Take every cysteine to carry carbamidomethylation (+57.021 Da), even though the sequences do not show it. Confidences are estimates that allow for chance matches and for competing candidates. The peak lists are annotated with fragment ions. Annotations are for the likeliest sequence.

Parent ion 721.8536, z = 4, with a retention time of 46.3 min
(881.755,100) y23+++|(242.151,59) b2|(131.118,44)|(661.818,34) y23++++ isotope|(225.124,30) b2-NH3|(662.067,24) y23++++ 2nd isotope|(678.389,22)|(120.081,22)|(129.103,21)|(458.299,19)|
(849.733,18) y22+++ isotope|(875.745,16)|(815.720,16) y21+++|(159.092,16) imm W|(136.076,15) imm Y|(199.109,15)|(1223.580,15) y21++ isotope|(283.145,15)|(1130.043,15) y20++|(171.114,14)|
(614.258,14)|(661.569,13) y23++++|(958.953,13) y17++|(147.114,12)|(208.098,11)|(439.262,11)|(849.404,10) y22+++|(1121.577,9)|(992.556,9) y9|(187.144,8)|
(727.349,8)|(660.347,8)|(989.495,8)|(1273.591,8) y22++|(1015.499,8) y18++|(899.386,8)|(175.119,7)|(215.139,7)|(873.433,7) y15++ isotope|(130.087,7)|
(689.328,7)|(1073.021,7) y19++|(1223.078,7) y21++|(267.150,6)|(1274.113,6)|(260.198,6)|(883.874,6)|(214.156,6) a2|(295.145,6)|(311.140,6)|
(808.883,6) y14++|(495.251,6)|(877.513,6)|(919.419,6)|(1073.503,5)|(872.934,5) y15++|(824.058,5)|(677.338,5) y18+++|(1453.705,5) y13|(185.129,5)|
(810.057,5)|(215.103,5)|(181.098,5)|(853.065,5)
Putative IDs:
#1 LQPTWNDLGDKYNSMEDAKVYVAKV 90%
Mods: none
Calculated monoisotopic mass: 2883.4113 Da
Precursor mass error: -9.0 ppm
Bonds covered: 11 of 24

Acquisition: The sample was prepared from Homo sapiens. The fragmentation method was HCD.